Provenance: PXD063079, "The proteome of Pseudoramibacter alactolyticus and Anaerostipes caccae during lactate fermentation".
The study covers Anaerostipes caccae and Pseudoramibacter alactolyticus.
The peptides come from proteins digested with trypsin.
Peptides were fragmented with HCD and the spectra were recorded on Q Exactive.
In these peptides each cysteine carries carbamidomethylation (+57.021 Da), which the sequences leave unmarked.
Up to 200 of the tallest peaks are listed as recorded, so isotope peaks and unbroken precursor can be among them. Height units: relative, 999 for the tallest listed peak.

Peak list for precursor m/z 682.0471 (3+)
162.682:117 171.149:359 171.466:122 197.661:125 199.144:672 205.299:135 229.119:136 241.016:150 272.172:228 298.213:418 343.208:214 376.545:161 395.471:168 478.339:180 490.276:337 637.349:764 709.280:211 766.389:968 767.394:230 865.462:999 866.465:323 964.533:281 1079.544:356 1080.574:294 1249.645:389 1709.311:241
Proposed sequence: VVVIGGGNVGLDVVEFFAPR (99%)
PTMs: none | Elemental formula: C95H150N24O26 | Precursor error: +2.0 ppm | Share of listed intensity explained: 78% | From protein: Pyridine nucleotide-disulfide oxidoreductase (ANACAC_01731, B0MDT8) | Protein's organism: Anaerostipes caccae
What each peak is: a2 171.149, b2 199.144, internal LD 229.119, y2 272.172, b3 298.213, y3 343.208, y4 490.276, y5 637.349, y6 766.389, y6+i 767.394, y7 865.462, y7+i 866.465, y8 964.533, y9 1079.544, y11 1249.645